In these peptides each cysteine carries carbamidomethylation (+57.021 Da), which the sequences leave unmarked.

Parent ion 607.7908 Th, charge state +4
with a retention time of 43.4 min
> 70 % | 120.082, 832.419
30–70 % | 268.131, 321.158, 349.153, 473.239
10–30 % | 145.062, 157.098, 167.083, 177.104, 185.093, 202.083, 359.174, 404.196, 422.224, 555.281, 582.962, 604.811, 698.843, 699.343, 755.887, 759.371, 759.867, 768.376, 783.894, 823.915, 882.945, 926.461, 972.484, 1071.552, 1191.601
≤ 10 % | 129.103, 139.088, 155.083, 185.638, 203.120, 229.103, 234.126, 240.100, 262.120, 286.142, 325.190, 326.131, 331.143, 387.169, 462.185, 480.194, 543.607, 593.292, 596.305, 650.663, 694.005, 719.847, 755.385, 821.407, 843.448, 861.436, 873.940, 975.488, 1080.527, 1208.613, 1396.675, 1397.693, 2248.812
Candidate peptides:
* SGGFMPSTPGIGMHVEVRDPNDK (high)
Error: +1.2 ppm
Matched intensity: 79%
Measured neutral mass: 2427.134 Da
Marked peaks: y4 473.239 | y7 +VRD 843.448 | y7²⁺ 422.224 | y8 +E 972.484 | y9 +V 1071.552 | y10 +H 1208.613 | y10²⁺ 604.811 | y12 +GM 1396.675 | y12²⁺ 698.843 | y13²⁺ +I 755.385 | y14²⁺ +G 783.894 | y15²⁺ +P 832.419 | y15³⁺ 555.281 | y16²⁺ +T 882.945 | y17²⁺ +S 926.461 | y19³⁺ +MP 694.005 | b2 +SG 145.062 | b3 +G 202.083 | b4 +F 349.153 | b5 +M 480.194 | y1-H2O 129.103 | y15-NH3²⁺ 823.915 | y16-H2O²⁺ 873.940 | b4-H2O 331.143 | b5-H2O 462.185 | b15-H2O²⁺ 719.847 | a4 321.158 | internal PG 155.083 | internal PS-CO 157.098 | internal PS-H2O 167.083 | internal PS 185.093 | internal MP 229.103 | internal GGF 262.120 | internal PST-H2O 268.131 | internal PST 286.142 | internal PGIG 325.190 | internal GMH 326.131 | internal PGIGMH 593.292 | F immonium 120.082 | y12²⁺+i 699.343 | y13²⁺+i 755.887

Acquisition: The material is from Trichoplusia ni. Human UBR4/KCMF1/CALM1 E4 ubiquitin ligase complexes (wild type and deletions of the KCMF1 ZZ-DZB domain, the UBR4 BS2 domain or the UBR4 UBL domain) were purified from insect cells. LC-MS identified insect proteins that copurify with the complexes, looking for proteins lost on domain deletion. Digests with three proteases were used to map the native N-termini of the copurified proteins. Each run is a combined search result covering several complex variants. Experimental condition: strain: High Five cells; material: purified recombinant human UBR4/KCMF1/CALM1 complex with copurified insect proteins; extract: HisTrap affinity and size-exclusion purification. The protease used was trypsin. Fragmentation by HCD; spectra measured on Orbitrap Exploris 480.